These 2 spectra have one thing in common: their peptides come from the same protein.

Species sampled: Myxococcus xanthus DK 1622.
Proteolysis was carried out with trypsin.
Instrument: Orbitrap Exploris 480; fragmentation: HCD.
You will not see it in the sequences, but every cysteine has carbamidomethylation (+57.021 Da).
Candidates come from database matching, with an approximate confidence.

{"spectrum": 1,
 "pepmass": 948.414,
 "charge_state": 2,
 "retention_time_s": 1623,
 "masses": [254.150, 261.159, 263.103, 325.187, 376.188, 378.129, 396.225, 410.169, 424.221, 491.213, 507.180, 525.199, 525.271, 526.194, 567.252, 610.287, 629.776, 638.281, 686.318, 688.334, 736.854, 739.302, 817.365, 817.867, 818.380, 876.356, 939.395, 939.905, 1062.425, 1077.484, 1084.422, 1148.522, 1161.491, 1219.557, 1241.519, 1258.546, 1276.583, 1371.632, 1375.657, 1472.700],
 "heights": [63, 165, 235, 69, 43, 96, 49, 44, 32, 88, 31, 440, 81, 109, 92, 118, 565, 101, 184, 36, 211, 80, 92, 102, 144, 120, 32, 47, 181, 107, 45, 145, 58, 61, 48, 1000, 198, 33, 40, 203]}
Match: FDFDIPVGEHGDNYDR
P(correct): 0.99
Fragment ions: 254.15 [internal PVG] | 263.10 [b2] | 376.19 [internal FDI] | 378.13 [internal DFD] | 410.17 [b3] | 491.21 [internal DFDI] | 525.20 [b4] | 567.25 [y4] | 610.29 [a5] | 629.78 [y11++] | 638.28 [b5] | 686.32 [y12++] | 739.30 [y6] | 817.37 [y14++] | 817.87 [y14++ isotope] | 876.36 [y7] | 939.91 [precursor-NH3++] | 1062.43 [y9] | 1161.49 [y10] | 1241.52 [y11-NH3] | 1258.55 [y11] | 1371.63 [y12]
Likely also present: FLYPVGAAEPPTYEGER [z=2] - 261.16 [b2] | 424.22 [b3] | 1077.48 [y9] | 1148.52 [y10] | 1219.56 [y11] | 1276.58 [y12] | 1375.66 [y13] | 1472.70 [y14]

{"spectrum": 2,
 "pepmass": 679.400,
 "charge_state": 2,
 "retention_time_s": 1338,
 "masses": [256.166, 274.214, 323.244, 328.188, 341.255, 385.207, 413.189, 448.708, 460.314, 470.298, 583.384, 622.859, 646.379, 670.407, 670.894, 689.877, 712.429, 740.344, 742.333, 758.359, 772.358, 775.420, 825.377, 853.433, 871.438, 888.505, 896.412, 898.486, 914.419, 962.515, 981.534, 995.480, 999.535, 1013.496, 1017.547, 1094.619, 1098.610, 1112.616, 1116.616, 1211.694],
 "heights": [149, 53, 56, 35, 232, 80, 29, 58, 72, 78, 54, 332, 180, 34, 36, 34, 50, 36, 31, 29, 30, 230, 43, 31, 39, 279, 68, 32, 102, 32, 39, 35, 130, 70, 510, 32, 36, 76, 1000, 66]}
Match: LKVELEGETIVK
P(correct): 0.99
Fragment ions: 323.24 [b3-H2O] | 341.26 [b3] | 460.31 [y4] | 470.30 [b4] | 583.38 [b5] | 622.86 [y11++] | 646.38 [y6] | 670.89 [precursor-NH3++] | 712.43 [b6] | 775.42 [y7] | 888.51 [y8] | 898.49 [b8] | 981.53 [b9-H2O] | 999.54 [b9] | 1017.55 [y9] | 1094.62 [b10-H2O] | 1098.61 [y10-H2O] | 1112.62 [b10] | 1116.62 [y10] | 1211.69 [b11]

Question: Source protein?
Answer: NADH-quinone oxidoreductase subunit D (nuoD, Q1D8S7).

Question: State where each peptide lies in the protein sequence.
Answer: LKVELEGETIVK (49-60), FDFDIPVGEHGDNYDR (266-281).

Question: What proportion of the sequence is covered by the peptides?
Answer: 7% of the sequence (28 out of 415 residues).